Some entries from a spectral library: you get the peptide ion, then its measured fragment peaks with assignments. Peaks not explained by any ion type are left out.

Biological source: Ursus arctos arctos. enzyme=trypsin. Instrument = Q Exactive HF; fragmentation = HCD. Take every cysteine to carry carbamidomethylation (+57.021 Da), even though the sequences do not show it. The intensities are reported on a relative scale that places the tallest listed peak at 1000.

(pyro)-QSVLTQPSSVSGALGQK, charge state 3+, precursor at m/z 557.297
(129.066; 54) internal GA
(129.102; 641) y1-H2O
(130.087; 138) y1-NH3
(147.113; 229) y1
(157.097; 81) internal PS-CO
(159.113; 80) internal SV-CO
(185.092; 101) internal PS
(185.165; 91) internal VL-CO
(187.108; 44) internal SV
(187.144; 45) internal LT-CO
(197.128; 183) internal LT-H2O
(212.104; 47) internal TQ-H2O
(213.160; 53) internal VL
(215.139; 156) internal LT
(216.098; 70) internal SGA
(226.119; 127) internal QP
(230.114; 280) internal TQ
(254.114; 106) internal PSS-H2O
(257.161; 47) y2-H2O
(258.144; 137) y2-NH3
(270.146; 78) a3
(272.125; 48) internal PSS
(275.172; 52) y2
(280.129; 107) b3-H2O
(298.139; 159) b3
(299.172; 46) internal LGQ
(315.166; 69) y3-NH3
(325.188; 96) internal LTQ-H2O
(332.193; 330) y3
(343.198; 80) internal LTQ
(383.229; 198) a4
(411.224; 225) b4
(414.730; 61) y9-H2O++
(445.277; 253) y4
(494.261; 308) b5-H2O
(512.272; 269) b5
(515.779; 174) y11++
(516.318; 128) y5
(570.805; 189) y12-H2O++
(573.336; 474) y6
(622.319; 177) b6-H2O
(642.355; 45) y7-H2O
(643.343; 53) y7-NH3
(660.368; 1000) y7
(759.436; 183) y8
(828.459; 50) y9-H2O
(846.469; 284) y9
(933.499; 183) y10
(1012.545; 79) y11-H2O
(1030.553; 500) y11
Match probability: 99%

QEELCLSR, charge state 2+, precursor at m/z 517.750
(84.044; 458) immonium E-H2O
(86.096; 536) immonium L/I
(101.070; 136) a1
(102.056; 419) immonium E
(112.086; 39) immonium R-NH3
(133.043; 121) immonium C(cam)
(158.092; 49) y1-NH3
(173.129; 80) internal LS-CO
(175.119; 258) y1
(201.124; 68) internal LS
(215.139; 52) internal EL-CO
(230.114; 140) a2
(240.098; 264) b2-H2O
(241.082; 367) b2-NH3
(243.133; 32) internal EL
(245.125; 82) y2-NH3
(258.107; 68) b2
(262.152; 384) y2
(268.139; 35) y4++
(274.122; 86) internal LC
(324.677; 28) y5++
(357.224; 22) y3-H2O
(358.208; 41) y3-NH3
(361.153; 26) internal CLS
(369.141; 146) b3-H2O
(370.125; 221) b3-NH3
(375.235; 458) y3
(385.154; 68) internal ELC-H2O
(387.150; 40) b3
(387.203; 23) internal LCL
(403.165; 33) internal ELC
(482.225; 70) b4-H2O
(483.210; 56) b4-NH3
(508.746; 972) precursor-H2O++
(535.267; 1000) y4
(642.255; 47) b5-H2O
(648.351; 498) y5
(755.339; 24) b6-H2O
(759.382; 122) y6-H2O
(777.393; 577) y6
(906.435; 104) y7
Match probability: 99%

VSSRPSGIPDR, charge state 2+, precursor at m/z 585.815
(86.097; 143) immonium L/I
(112.087; 97) immonium R-NH3
(157.109; 23) y1-H2O
(158.092; 54) y1-NH3
(159.113; 50) a2
(175.072; 26) internal SS
(175.119; 1000) y1
(185.092; 33) internal PS
(187.107; 90) b2
(213.088; 55) internal PD
(240.136; 46) internal SGI-H2O
(256.132; 26) b3-H2O
(258.145; 113) internal SGI
(273.120; 35) y2-NH3
(326.173; 21) internal IPD
(370.171; 248) y3-NH3
(371.198; 81) y7++
(387.198; 116) y3
(402.248; 43) a4
(413.215; 36) b4-NH3
(430.240; 251) b4
(440.740; 35) y8-NH3++
(492.769; 40) y9++
(557.308; 46) y5
(576.810; 391) precursor-H2O++
(671.347; 54) b7
(723.380; 26) y7-H2O
(741.390; 625) y7
(756.437; 203) a8
(767.413; 21) b8-NH3
(784.430; 310) b8
(880.459; 24) y8-NH3
(966.509; 23) y9-H2O
(967.504; 68) y9-NH3
(978.508; 20) b10-H2O
(996.511; 671) b10
(1054.528; 79) y10-NH3
Match probability: 99%